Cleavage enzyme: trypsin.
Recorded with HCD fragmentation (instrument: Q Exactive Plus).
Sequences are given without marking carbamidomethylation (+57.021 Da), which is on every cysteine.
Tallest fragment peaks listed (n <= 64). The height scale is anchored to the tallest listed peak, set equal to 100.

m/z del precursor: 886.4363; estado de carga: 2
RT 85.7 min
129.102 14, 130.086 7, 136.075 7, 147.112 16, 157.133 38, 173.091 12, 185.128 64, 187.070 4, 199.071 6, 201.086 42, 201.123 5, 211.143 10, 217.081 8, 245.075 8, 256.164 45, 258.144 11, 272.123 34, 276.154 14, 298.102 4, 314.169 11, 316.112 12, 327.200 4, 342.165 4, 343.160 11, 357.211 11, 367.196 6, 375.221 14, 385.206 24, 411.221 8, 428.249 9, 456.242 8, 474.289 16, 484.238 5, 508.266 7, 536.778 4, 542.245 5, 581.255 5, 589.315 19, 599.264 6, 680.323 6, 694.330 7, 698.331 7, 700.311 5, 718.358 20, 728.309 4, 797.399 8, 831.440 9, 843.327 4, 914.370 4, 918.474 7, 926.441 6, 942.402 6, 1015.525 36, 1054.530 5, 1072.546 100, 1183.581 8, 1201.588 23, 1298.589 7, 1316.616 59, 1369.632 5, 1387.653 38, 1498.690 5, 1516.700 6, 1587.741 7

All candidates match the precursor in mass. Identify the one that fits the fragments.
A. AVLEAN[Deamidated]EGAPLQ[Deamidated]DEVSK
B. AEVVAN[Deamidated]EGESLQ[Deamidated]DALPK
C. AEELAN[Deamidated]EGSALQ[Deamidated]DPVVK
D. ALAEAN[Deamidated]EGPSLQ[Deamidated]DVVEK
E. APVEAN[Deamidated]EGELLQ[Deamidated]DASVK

Choice D, ALAEAN[Deamidated]EGPSLQ[Deamidated]DVVEK. Totals of matched b and y ions: 2 for A, 2 for B, 2 for C, 23 for D and 1 for E.

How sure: 99%
Marked peaks: 129.102 = y1-H2O, 130.086 = y1-NH3, 147.112 = y1, 157.133 = a2, 173.091 = internal AE-CO, 185.128 = b2, 187.070 = internal AN[Deamidated], 201.086 = internal AE, 201.123 = internal SL, 217.081 = internal N[Deamidated]E-CO, 245.075 = internal N[Deamidated]E, 256.164 = b3, 258.144 = y2-H2O, 272.123 = internal AEA, 276.154 = y2, 298.102 = internal EAN[Deamidated]-H2O, 314.169 = internal LAE, 316.112 = internal EAN[Deamidated], 357.211 = y3-H2O, 367.196 = b4-H2O, 375.221 = y3, 385.206 = b4, 428.249 = a5, 456.242 = b5, 474.289 = y4, 508.266 = y9(2+), 536.778 = y10(2+), 542.245 = internal PSLQ[Deamidated]D, 589.315 = y5, 694.330 = y13(2+), 700.311 = b7, 718.358 = y6, 831.440 = y7, 918.474 = y8, 1015.525 = y9, 1054.530 = y10-H2O, 1072.546 = y10, 1183.581 = y11-H2O, 1201.588 = y11, 1316.616 = y12, 1369.632 = y13-H2O, 1387.653 = y13, 1498.690 = y14-H2O, 1516.700 = y14, 1587.741 = y15